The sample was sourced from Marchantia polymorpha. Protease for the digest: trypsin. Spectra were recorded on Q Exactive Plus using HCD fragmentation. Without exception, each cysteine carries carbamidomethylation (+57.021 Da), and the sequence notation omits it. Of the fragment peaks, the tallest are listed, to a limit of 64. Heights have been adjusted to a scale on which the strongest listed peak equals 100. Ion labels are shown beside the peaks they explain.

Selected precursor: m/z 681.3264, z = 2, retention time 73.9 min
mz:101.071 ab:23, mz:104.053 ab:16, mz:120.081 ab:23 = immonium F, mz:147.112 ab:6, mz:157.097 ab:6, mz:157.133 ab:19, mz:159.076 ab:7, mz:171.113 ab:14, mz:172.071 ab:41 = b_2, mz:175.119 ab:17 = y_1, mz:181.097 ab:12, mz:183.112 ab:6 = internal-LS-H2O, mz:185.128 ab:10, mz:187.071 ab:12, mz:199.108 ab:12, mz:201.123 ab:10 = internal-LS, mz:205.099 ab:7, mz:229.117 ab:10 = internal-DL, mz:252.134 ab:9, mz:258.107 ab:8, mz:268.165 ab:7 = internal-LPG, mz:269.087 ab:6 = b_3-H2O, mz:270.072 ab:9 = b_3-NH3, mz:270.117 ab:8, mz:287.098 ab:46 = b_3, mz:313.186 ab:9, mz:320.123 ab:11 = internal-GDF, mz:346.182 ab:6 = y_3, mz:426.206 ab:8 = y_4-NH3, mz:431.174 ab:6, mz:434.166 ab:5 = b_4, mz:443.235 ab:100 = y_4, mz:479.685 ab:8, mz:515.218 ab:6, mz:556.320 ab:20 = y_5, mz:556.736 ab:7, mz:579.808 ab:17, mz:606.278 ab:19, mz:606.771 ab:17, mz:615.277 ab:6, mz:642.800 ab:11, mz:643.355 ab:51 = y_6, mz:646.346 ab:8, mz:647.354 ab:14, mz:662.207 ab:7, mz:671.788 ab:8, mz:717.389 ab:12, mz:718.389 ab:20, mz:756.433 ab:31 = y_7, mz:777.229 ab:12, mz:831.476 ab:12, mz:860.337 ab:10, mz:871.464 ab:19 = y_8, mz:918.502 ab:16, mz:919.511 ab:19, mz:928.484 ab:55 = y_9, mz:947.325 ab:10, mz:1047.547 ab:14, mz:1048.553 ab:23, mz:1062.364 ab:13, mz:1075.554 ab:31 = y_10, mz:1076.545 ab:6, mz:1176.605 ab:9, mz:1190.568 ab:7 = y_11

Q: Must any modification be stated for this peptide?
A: No, none.

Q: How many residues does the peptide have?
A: 13 residues.

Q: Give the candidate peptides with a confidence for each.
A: NGDFGDLSLPGNR - almost certain

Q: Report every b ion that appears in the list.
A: b2, b3 and b4.

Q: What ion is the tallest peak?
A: m/z 443.235, ion y_4, the last 4 residues (PGNR), charge 1+.